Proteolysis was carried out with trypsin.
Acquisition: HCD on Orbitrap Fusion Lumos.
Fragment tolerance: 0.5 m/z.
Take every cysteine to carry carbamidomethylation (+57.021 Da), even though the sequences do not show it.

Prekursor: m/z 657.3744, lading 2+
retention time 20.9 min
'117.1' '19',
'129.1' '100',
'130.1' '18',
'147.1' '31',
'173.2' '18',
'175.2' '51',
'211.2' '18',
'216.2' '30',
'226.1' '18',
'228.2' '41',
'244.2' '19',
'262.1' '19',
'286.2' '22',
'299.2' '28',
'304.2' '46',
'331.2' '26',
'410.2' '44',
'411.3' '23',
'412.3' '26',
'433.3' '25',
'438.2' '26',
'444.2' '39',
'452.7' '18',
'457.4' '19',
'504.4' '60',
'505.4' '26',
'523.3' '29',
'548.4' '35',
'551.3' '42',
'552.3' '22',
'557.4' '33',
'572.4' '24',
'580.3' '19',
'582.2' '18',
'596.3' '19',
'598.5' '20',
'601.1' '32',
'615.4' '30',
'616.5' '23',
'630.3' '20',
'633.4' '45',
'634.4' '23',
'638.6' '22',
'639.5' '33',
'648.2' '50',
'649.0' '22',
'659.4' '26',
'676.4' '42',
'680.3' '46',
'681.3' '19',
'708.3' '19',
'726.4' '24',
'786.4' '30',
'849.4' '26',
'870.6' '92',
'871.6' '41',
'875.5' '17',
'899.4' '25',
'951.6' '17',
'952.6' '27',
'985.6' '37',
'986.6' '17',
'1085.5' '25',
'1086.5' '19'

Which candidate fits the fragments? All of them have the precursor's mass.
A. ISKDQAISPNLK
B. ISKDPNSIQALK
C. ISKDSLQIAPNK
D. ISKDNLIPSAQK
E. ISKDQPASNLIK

B, sequence ISKDPNSIQALK.

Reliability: 99%
Annotation: y1-H2O = 129.1 | y8 = 870.6 | prec-H2O^2 = 648.2 | y8 iso1 = 871.6 | b4 = 444.2 | y9 = 985.6 | y10^2 = 557.4 | y11^2 = 601.1 | y1 = 147.1 | b5-H2O = 523.3 | y6 = 659.4 | y3 = 331.2 | y5 = 572.4 | a2 = 173.2 | y9 iso1 = 986.6